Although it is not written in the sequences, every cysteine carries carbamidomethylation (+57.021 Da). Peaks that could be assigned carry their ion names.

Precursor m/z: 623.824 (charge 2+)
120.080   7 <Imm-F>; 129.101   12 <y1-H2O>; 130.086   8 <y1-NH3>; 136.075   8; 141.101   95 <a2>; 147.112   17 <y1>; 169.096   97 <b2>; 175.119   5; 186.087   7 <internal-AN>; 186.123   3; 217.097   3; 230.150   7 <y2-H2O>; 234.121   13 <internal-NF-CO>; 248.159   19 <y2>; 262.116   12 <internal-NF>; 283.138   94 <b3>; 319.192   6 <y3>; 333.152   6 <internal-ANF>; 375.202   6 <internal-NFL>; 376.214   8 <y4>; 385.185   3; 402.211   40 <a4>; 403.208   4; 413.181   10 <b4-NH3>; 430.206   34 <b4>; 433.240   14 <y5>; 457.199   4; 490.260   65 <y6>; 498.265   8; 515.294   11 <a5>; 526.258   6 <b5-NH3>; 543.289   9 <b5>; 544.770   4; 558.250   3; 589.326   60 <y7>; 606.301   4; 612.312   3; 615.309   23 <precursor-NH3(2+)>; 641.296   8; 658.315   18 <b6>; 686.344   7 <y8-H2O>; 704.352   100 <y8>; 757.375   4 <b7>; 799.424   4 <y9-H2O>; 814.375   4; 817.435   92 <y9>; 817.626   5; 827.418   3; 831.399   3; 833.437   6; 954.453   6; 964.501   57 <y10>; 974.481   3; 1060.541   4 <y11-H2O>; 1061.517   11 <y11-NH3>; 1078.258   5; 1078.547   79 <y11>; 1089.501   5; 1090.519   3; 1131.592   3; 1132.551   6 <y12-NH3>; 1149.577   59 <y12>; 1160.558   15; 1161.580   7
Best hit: PANFLDVGGGATK
Confidence in the match: 0.99
Formula: C55H87N15O18
Calculated monoisotopic mass: 1245.6354 Da
Matched intensity: 90%
Observed mass: 1245.633 Da
Residues the ladder does not order: none

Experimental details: Digestion was done with trypsin. Acquired on Orbitrap Exploris 480 with HCD.